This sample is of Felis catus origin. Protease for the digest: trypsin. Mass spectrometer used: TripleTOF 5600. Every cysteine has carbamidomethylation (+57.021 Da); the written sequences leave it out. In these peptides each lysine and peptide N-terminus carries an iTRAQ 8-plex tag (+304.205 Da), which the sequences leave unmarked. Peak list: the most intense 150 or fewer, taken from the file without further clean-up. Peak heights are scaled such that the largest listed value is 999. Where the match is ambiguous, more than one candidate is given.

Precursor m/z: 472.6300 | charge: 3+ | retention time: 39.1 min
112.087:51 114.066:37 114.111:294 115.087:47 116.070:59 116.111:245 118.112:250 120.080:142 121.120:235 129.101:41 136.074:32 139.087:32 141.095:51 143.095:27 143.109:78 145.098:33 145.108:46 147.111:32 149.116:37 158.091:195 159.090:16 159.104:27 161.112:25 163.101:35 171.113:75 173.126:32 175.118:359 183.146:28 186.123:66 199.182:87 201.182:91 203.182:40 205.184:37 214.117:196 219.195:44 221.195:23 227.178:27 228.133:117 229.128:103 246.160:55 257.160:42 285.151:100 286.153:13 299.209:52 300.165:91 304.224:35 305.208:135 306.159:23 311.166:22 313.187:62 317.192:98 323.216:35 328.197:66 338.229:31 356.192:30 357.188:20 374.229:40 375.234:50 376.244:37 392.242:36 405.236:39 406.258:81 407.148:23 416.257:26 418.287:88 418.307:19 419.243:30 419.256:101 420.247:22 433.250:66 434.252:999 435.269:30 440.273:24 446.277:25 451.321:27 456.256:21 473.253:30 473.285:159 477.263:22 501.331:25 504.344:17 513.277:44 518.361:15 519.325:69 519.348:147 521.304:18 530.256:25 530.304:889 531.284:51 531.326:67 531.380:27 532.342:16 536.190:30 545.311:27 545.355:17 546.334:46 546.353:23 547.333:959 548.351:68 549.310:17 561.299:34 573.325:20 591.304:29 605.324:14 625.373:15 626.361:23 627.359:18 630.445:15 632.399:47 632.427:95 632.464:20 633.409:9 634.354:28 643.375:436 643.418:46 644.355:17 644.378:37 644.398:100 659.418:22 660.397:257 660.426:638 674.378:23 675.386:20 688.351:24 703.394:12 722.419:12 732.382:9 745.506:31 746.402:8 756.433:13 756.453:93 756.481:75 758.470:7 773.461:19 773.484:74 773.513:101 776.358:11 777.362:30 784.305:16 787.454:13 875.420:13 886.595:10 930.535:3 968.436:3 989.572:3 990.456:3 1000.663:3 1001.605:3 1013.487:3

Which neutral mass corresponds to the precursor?
1414.868 Da [(m/z − 1.00728) × 3].

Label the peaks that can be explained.
175.118 y1 +R; 246.160 y2 +A; 317.192 y3 +A; 416.257 y4 +V; 530.304 y6 +GG; 643.375 y7 +I; 756.481 y8 +I; 434.252 b1 +E; 547.333 b2 +L; 660.426 b3 +L; 773.513 b4 +I; 886.595 b5 +I; 158.091 y1-17; 229.128 y2-17; 300.165 y3-17; 456.256 y5-17; 513.277 y6-17; 626.361 y7-17; 406.258 a1; 519.348 a2; 632.427 a3; 745.506 a4; 171.113 internal IG; 214.117 internal GGV; 228.133 internal IGG; 112.087 R-17 immonium; 114.111 reporter; 116.111 reporter; 118.112 reporter; 121.120 reporter; 627.359 y7-17 isotope; 644.378 y7 isotope

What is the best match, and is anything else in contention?
1) ELLIIGGVAAR [99%]

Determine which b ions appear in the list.
b1, b2, b3, b4 and b5.

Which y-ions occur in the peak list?
y1, y2, y3, y4, y6, y7 and y8.

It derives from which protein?
ATP-dependent RNA helicase (DDX1, A0ABI7X6H9), residues 320 to 330.

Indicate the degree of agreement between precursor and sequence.
Theoretical m/z = 472.6344, thus error = -9.4 ppm.